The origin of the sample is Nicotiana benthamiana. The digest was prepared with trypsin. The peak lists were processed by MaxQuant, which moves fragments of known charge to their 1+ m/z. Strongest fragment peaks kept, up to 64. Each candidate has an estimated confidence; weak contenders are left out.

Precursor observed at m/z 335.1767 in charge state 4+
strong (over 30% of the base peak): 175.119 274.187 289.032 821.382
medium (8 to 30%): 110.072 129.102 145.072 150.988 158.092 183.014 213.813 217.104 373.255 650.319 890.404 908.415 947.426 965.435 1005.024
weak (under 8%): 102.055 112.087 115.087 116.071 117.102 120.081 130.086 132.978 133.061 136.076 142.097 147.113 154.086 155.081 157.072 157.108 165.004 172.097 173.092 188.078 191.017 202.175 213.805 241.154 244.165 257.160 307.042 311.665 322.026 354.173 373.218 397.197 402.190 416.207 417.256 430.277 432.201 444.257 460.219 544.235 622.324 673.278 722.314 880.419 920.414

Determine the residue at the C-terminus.
It is arginine (R).

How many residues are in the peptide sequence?
Length: 12 residues.

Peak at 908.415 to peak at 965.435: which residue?
It works out to 57.020, which fits glycine (G) (residue mass 57.021).

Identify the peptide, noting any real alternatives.
  VC[Carbamidomethyl]RPHGNSGVVR - almost certain, 99%

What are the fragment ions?
175.12 y1, 274.19 y2, 373.26 y3, 430.28 y4, 416.21 b3, 650.32 b5, 354.17 b6²⁺, 821.38 b7, 908.42 b8, 965.44 b9, 157.11 y1-H2O, 158.09 y1-NH3, 257.16 y2-NH3, 402.19 b7-H2O²⁺, 890.40 b8-H2O, 947.43 b9-H2O, 622.32 a5, 880.42 a8, 110.07 imm(H), 112.09 imm(R-NH3)